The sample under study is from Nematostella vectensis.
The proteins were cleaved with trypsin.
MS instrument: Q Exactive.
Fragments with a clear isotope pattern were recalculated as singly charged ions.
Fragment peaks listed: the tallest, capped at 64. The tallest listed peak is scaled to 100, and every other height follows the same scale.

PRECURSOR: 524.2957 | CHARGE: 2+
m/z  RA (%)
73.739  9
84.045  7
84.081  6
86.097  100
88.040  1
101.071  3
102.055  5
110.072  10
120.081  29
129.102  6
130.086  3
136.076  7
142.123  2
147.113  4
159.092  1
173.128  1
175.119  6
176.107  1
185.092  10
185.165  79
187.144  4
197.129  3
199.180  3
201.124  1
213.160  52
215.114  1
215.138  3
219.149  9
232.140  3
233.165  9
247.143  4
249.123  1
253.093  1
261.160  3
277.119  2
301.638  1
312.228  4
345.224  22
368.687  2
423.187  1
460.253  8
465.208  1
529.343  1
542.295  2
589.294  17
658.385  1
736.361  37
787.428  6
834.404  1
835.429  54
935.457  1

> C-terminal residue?
The residue is arginine (R).

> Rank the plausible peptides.
VIVFEDIGR [99%]

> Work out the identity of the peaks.
immonium E-18 at 84.045, immonium L/I at 86.097, immonium D at 88.040, immonium E at 102.055, immonium F at 120.081, y1 at 175.119, a2 at 185.165, b2 at 213.160, y2-17 at 215.114, int(VF-28) at 219.149, y2 at 232.140, int(VF) at 247.143, int(FE-28) at 249.123, int(FE) at 277.119, b3 at 312.228, y3 at 345.224, y6^2+ at 368.687, y4 at 460.253, y5 at 589.294, y6 at 736.361, y7 at 835.429